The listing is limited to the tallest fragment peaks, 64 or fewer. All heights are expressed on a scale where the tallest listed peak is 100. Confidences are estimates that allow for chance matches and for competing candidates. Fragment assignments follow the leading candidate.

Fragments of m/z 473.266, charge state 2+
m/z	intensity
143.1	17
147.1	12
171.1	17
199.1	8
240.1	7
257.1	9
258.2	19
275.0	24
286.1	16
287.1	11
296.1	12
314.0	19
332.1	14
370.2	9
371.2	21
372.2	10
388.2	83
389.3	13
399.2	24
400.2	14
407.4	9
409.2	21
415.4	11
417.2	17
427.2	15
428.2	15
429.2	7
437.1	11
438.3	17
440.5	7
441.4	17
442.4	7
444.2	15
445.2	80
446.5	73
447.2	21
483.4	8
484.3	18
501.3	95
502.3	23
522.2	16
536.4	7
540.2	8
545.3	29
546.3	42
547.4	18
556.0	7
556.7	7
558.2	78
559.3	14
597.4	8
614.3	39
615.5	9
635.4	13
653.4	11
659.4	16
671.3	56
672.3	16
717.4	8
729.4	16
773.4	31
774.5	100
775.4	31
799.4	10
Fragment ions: y1 +K (147.1) | y2 +Q (275.0) | y3 +L (388.2) | y4 +L (501.3) | y5 +L (614.3) | y6 +D (729.4) | b3 +(fo)-STD (332.1) | b4 +L (445.2) | b5 +L (558.2) | b6 +L (671.3) | b7 +Q (799.4) | y2-H2O (257.1) | y3-H2O (370.2) | y3-NH3 (371.2) | y4-NH3 (484.3) | y5-NH3 (597.4) | b2-H2O (199.1) | b3-H2O (314.0) | b4-H2O (427.2) | b5-H2O (540.2) | b6-H2O (653.4) | y3 13C (389.3) | y4 13C (502.3) | b5 13C (559.3) | y5 13C (615.5) | b6 13C (672.3)
Candidates:
#1 (fo)-STDLLLQK	80%
#2 S(fo)TDLLLQK	5%
#3 anything else	15%
Same sequence; the site is what is uncertain.
Protein's organism: Trypanosoma cruzi

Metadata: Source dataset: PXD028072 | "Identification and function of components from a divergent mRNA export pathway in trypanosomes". Organism of origin: Trypanosoma cruzi Dm28c. Conditions of this sample: strain: Dm28c; genotype: wild type. Peptides were generated by digestion with trypsin. Data acquired on LTQ Orbitrap XL ETD. Fragment tolerance: 0.5 m/z.